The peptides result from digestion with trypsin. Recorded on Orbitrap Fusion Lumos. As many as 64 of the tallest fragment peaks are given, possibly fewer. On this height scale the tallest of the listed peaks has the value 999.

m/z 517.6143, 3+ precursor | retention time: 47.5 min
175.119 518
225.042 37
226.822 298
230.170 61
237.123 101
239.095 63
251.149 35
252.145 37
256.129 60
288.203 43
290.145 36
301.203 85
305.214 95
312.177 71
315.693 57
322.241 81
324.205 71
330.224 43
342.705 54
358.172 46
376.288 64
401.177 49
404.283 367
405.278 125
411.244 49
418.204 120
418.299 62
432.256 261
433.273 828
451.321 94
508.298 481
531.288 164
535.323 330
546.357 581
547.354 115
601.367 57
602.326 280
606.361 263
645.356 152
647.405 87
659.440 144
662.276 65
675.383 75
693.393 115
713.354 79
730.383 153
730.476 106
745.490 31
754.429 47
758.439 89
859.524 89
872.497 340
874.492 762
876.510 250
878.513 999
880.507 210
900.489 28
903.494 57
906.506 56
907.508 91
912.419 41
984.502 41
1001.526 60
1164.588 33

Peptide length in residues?
It has 11 residues.

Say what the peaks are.
y1 at 175.119 | y2 at 290.145 | y3 at 418.204 | y4 at 531.288 | y5 at 602.326 | y6 at 730.383 | b1 at 404.283 | b2 at 535.323 | b3 at 606.361 | b4 at 693.393 | y3-NH3 at 401.177 | y6-NH3 at 713.354 | b4-H2O at 675.383 | a1 at 376.288 | tag ion at 305.214

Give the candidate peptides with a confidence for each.
(tmtpro)-VMASQQALQDR [very high, 99%]